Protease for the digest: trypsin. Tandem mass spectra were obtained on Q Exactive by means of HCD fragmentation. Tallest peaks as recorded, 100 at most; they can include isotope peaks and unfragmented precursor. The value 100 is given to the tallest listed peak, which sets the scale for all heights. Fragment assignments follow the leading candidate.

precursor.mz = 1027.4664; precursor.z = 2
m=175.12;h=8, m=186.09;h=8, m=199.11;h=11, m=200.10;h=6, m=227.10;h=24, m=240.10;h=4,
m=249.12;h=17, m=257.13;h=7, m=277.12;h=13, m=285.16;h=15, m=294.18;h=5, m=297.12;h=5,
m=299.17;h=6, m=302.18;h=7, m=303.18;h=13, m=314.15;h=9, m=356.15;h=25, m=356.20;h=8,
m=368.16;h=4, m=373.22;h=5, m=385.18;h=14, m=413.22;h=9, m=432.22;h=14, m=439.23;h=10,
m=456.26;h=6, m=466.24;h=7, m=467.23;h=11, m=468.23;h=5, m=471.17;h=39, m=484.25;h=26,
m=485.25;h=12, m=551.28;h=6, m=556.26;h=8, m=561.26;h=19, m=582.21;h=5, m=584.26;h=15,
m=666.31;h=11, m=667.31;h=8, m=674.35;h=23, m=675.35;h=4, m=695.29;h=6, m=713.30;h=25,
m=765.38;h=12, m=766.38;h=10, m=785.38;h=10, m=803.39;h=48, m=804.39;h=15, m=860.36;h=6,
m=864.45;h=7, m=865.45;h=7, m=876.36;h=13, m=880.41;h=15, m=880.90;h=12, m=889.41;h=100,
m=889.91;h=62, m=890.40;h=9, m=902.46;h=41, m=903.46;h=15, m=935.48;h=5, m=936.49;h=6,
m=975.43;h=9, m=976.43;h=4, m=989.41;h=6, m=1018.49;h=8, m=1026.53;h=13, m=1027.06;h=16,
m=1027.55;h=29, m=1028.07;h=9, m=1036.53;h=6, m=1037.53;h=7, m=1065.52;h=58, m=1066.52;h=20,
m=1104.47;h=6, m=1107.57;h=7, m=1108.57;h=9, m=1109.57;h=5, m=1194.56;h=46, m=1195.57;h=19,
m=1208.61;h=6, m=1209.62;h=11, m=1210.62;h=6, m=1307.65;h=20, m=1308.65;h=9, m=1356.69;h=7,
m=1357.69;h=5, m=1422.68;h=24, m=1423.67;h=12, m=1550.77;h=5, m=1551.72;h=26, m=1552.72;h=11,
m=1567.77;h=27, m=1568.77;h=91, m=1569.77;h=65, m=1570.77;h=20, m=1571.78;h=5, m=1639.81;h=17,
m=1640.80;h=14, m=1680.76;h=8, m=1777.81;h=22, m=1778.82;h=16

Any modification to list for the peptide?
None to report.

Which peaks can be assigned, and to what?
175.12 is y1+ | 199.11 is int(EP-CO) | 227.10 is int(EP) | 249.12 is a2+ | 277.12 is b2+ | 303.18 is y2+ | 356.15 is int(EPE) | 432.22 is y3+ | 471.17 is int(PEED) | 561.26 is y4+ | 584.26 is int(PEEDL) | 674.35 is y5+ | 675.35 is y5+ isotope | 713.30 is int(PEEDLE) | 785.38 is y6-H2O+ | 803.39 is y6+ | 804.39 is y6+ isotope | 860.36 is b7+ | 880.41 is y14-H2O++ | 880.90 is y14-H2O++ isotope | 889.41 is y14++ | 889.91 is y14++ isotope | 890.40 is y14++ 2nd isotope | 902.46 is y7+ | 903.46 is y7+ isotope | 989.41 is b8+ | 1065.52 is y8+ | 1066.52 is y8+ isotope | 1194.56 is y9+ | 1195.57 is y9+ isotope | 1307.65 is y10+ | 1308.65 is y10+ isotope | 1422.68 is y11+ | 1423.67 is y11+ isotope | 1551.72 is y12+ | 1552.72 is y12+ isotope | 1680.76 is y13+ | 1777.81 is y14+ | 1778.82 is y14+ isotope

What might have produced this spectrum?
1. FEPEEDLEYVELEEQR: secure, 99%
Likely co-fragmented peptide: VGQQAPDFTATAVVDQEFK (2+, m/z 1026.01): 285.16 is b3+ | 294.18 is y2+ | 413.22 is b4+ | 484.25 is b5+ | 551.28 is y4+ | 666.31 is y5+ | 765.38 is y6+ | 864.45 is y7+ | 935.48 is y8+ | 1036.53 is y9+ | 1107.57 is y10+ | 1208.61 is y11+ | 1567.77 is y14+